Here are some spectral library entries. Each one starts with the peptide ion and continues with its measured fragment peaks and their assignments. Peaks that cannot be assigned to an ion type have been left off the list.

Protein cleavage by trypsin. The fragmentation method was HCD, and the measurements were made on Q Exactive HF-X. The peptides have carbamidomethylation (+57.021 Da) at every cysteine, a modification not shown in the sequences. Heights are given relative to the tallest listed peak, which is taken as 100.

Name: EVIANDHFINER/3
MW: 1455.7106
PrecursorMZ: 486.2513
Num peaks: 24
102.057 5 a1
110.073 15 imm H
120.083 30 imm F
158.095 9 y1-NH3
175.121 96 y1
201.126 39 a2
211.111 10 b2-H2O
304.166 5 y2
324.195 8 b3-H2O
408.217 31 y6^2
418.212 16 y3
438.180 8 internal ANDH
465.732 13 y7^2
514.239 11 y8-NH3^2
522.754 28 y8^2
531.295 31 y4
549.267 8 y9-H2O^2
549.760 15 y9-NH3^2
558.272 100 y9^2
606.303 7 y10-NH3^2
614.815 34 y10^2
678.365 44 y5
815.427 18 y6
930.451 8 y7
Confidence: 99%

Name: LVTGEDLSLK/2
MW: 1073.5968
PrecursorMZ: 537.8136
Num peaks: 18
102.057 13 imm E
129.104 38 y1-H2O
130.088 10 y1-NH3
147.115 17 y1
185.168 100 a2
213.163 30 b2
260.200 8 y2
347.233 12 y3
403.150 4 internal TGED
431.736 3 y8^2
460.320 9 y4
472.264 6 y9-H2O^2
528.808 6 precursor-H2O^2
575.352 7 y5
704.396 5 y6
761.414 22 y7
862.463 97 y8
961.537 8 y9
Confidence: 99%

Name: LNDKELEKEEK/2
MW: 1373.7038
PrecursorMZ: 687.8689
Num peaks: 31
129.104 100 y1-H2O
130.088 25 y1-NH3
147.115 61 y1
200.139 11 a2
211.112 12 b2-NH3
228.138 42 b2
258.152 43 y2-H2O
276.159 65 y2
343.167 30 b3
387.192 24 y3-H2O
405.204 25 y3
471.262 11 b4
533.303 41 y4
574.308 43 y9^2
600.308 29 b5
605.810 10 b10-H2O^2
614.815 24 b10^2
622.816 27 y10-NH3^2
631.322 66 y10^2
645.328 43 y5-NH3
662.340 25 y5
678.865 58 precursor-H2O^2
679.360 90 precursor-NH3^2
775.426 51 y6
842.432 22 b7
904.476 59 y7
1032.577 26 y8
1081.570 14 b9-H2O
1099.576 21 b9
1147.605 43 y9
1228.610 21 b10
Confidence: 99%

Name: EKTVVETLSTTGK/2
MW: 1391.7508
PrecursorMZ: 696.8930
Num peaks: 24
102.057 8 a1
129.104 91 y1-H2O
147.115 10 y1
204.137 11 y2
240.138 100 b2-H2O
258.148 34 b2
305.188 11 y3
341.189 14 b3-H2O
359.197 26 b3
406.236 11 y4
431.218 7 internal ETLS
440.258 20 b4-H2O
458.270 10 b4
493.266 17 y5
539.327 8 b5-H2O
606.354 12 y6
668.376 5 b6-H2O
687.885 45 precursor-H2O^2
707.399 23 y7
818.436 5 y8-H2O
836.446 52 y8
1034.585 33 y10
1117.624 12 y11-H2O
1135.633 69 y11
Confidence: 99%